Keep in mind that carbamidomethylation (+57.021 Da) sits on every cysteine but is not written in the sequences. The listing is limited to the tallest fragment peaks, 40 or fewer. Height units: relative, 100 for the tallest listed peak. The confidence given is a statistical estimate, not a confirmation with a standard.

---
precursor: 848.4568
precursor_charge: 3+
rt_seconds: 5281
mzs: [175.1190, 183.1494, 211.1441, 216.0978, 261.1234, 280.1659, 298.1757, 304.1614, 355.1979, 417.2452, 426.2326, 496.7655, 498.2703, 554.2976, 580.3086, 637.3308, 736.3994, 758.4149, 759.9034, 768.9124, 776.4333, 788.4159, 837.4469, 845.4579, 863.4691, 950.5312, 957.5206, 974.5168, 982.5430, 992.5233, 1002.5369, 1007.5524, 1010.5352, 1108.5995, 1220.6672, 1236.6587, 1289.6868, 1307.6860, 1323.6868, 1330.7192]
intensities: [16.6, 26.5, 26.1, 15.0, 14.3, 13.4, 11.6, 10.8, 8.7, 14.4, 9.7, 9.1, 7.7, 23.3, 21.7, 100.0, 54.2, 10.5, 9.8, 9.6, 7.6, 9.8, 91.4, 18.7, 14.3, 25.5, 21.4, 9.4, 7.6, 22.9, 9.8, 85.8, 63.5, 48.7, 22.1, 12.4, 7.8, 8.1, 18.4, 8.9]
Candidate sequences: {"LPLGFTFSFPLSQTGLTVGYLER": "98%"}
Molecular formula: C121H183N27O33; Precursor error: +0.6 ppm; Matched intensity: 83%; Bond coverage: 16 of 22; Protein: Phosphotransferase (PSYICH_LOCUS10601, A0A9P0GGU0); Protein positions: 144-166; Organism: Psylliodes chrysocephalus; Residues whose order the peaks leave open: L1-P2, L3-F7, P10-L11
Fragment annotation: {"y1": 175.1190, "y2": 304.1614, "y3": 417.2452, "y4": 580.3086, "y5": 637.3308, "y6": 736.3994, "y7": 837.4469, "y8": 950.5312, "y9": 1007.5524, "y10": 1108.5995, "y11": 1236.6587, "y12": 1323.6868, "b2": 211.1441, "b7": 776.4333, "b8": 863.4691, "b9": 1010.5352, "b11": 1220.6672, "b8-H2O": 845.4579, "b9-H2O": 992.5233, "b12-H2O": 1289.6868, "a2": 183.1494, "a9": 982.5430, "int SQ": 216.0978, "int PLS-H2O": 280.1659, "int PLS": 298.1757, "int PLSQ": 426.2326}

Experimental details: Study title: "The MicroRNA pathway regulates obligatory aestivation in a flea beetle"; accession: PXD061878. Organism of origin: Psylliodes chrysocephalus. Sample details: material: whole body, adult females (pool of 4). Enzyme used for proteolysis: trypsin. Fragmentation by HCD; spectra measured on Q Exactive.